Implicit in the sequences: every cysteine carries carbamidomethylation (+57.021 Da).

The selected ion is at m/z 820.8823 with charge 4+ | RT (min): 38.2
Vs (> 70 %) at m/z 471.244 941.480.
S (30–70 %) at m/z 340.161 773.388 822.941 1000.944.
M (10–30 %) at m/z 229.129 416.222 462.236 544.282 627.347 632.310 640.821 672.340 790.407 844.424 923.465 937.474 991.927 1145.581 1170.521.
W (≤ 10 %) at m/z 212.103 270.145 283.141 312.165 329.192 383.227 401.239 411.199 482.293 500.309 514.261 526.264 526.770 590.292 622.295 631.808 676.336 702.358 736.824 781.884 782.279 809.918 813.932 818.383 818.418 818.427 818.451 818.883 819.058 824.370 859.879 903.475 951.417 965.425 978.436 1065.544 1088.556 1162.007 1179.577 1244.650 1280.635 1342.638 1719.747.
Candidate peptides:
#1 VREELYFQNYM[Oxidation]NDPNAPGGQPATQQSGPR [high]
Mods: oxidation on M11; Elemental formula: C140H210N42O48S; Intensity explained: 76%; Bonds covered: 17 of 28; Observed mass: 3279.500 Da; Order not fixed by the main ion series: V1-E4, M11-D13, P14-N15, P17-Q20, G27-R29
Peaks accounted for:
- y3+, 329.192
- y4+, 416.222
- y5+, 544.282
- y6+, 672.340
- y7+, 773.388
- y8+, 844.424
- y9+, 941.480
- y9++, 471.244
- y13+, 1280.635
- y13++, 640.821
- y14++, 676.336
- y16++, 781.884
- b4+, 514.261
- b5+, 627.347
- b6+, 790.407
- b7+, 937.474
- b8+, 1065.544
- b9+, 1179.577
- b9++, 590.292
- b10+, 1342.638
- b13++, 859.879
- b15++, 965.425
- b16++, 1000.944
- b20++, 1170.521
- y3-NH3+, 312.165
- y9-H2O+, 923.465
- y9-H2O++, 462.236
- y13-H2O++, 631.808
- y13-NH3++, 632.310
- b11-NH3++, 736.824
- b16-H2O++, 991.927
- b20-NH3++, 1162.007
- int(PN), 212.103
- int(PAT), 270.145
- int(PNA), 283.141
- int(NAPG), 340.161
- int(PATQQ), 526.264

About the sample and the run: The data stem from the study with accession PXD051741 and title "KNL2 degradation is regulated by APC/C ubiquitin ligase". The analysed material came from Arabidopsis thaliana. The sample: extract: IgG bead affinity purification, in-gel tryptic digest. Digestion was done with trypsin. Tandem mass spectra were obtained on maXis.